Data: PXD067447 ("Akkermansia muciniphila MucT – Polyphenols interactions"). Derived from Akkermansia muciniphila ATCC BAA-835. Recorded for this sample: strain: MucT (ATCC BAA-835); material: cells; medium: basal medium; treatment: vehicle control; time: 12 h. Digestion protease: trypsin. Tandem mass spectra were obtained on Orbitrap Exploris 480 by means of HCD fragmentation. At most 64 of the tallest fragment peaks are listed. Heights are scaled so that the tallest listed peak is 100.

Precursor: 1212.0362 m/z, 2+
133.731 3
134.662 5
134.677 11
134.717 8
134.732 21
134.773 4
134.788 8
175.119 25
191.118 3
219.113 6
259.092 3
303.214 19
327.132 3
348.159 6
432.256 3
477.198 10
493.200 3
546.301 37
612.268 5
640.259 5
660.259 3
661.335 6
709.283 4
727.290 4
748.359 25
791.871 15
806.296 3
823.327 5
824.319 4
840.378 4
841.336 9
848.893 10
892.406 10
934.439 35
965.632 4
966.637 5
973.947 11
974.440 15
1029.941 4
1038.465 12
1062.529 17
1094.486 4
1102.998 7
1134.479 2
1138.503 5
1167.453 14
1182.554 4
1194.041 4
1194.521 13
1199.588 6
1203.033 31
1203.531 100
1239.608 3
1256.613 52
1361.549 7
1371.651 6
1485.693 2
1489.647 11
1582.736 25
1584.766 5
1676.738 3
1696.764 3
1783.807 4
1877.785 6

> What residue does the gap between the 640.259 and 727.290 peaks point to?
Peak-to-peak difference 87.031; matches serine (S), residue mass 87.032.

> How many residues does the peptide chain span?
Number of residues: 20.

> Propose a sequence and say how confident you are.
FAEEYSNPNDGHKWSDNEKR, 0.99

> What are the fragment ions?
175.119 -> y1; 303.214 -> y2; 432.256 -> y3; 546.301 -> y4; 661.335 -> y5; 748.359 -> y6; 934.439 -> y7; 1062.529 -> y8; 1199.588 -> y9; 1256.613 -> y10; 1371.651 -> y11; 1485.693 -> y12; 1582.736 -> y13; 791.871 -> y13 2+; 1696.764 -> y14; 848.893 -> y14 2+; 1783.807 -> y15; 892.406 -> y15 2+; 973.947 -> y16 2+; 1038.465 -> y17 2+; 1102.998 -> y18 2+; 1138.503 -> y19 2+; 219.113 -> b2; 348.159 -> b3; 477.198 -> b4; 640.259 -> b5; 727.290 -> b6; 841.336 -> b7; 1167.453 -> b10; 1361.549 -> b12; 1489.647 -> b13; 1877.785 -> b16; 1182.554 -> y9-NH3; 1239.608 -> y10-NH3; 840.378 -> y14-NH3 2+; 1029.941 -> y17-NH3 2+; 1094.486 -> y18-NH3 2+; 709.283 -> b6-H2O; 823.327 -> b7-H2O; 824.319 -> b7-NH3; 191.118 -> a2; 612.268 -> a5; 1203.033 -> precursor-H2O 2+; 1203.531 -> precursor-NH3 2+; 259.092 -> internal EE; 327.132 -> internal PND; 974.440 -> y16 2+ iso1

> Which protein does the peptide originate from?
Sulfatase (Amuc_1755, B2UML7), residues 303 to 322.

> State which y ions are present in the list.
y1, y2, y3, y4, y5, y6, y7, y8, y9, y10, y11, y12, y13, y14, y15, y16, y17, y18 and y19.